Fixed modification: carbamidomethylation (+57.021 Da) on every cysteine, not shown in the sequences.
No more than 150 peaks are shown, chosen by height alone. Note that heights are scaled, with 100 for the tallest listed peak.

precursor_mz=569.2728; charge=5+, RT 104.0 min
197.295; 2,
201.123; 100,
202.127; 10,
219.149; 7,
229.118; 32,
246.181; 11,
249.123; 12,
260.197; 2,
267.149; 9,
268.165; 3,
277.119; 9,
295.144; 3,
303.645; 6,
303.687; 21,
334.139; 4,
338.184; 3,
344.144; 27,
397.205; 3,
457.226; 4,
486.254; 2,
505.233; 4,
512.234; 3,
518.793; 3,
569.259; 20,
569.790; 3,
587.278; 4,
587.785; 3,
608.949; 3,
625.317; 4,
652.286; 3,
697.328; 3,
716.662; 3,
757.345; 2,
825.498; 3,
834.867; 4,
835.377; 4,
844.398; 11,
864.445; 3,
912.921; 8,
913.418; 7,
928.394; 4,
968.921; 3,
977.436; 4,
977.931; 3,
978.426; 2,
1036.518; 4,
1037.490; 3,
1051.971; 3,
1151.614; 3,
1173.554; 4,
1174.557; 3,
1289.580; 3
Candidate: DIDLVSVFEGVGHWN(deam)HGDMTKEEVK (85%)
Mods: deamidation on N15; Elemental formula: C125H188N32O42S; Calculated mass: 2841.3280 Da; Matched intensity: 65%; Protein: Dihydroxy-acid dehydratase (ilvD, Q8DRT7); Position in protein: 164-188; Protein's organism: Streptococcus mutans; Observed mass: 2841.328 Da; Residues whose order the peaks leave open: D1-I2, V5-F8, G10-V11, G12-N15, H16-D18, M19-E23, V24-K25
Fragment assignments: a2 201.123; a2 13C 202.127; b2 229.118; y2 246.181; internal FE-CO 249.123; internal FE 277.119; internal FEG 334.139; b3 344.144; b4 457.226; y4-H2O 486.254; y10 2+ 587.278; y10 2+ 13C 587.785; y16 3+ 608.949; b6-H2O 625.317; y14 2+ 834.867; y7 864.445; y16 2+ 912.921; y16 2+ 13C 913.418; y17-NH3 2+ 968.921; y17 2+ 977.436; y17 2+ 13C 977.931; y17 2+ 13C2 978.426; y10 1173.554; y10 13C 1174.557

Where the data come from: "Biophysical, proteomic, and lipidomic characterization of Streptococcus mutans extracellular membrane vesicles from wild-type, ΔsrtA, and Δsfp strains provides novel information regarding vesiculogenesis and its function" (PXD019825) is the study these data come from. Material from Streptococcus mutans serotype C was analysed. Conditions of this sample: material: cytoplasmic membrane; medium: Terleckyj defined medium; genotype: wild type. Proteolytic enzyme: trypsin. The mass spectrometer was Q Exactive HF.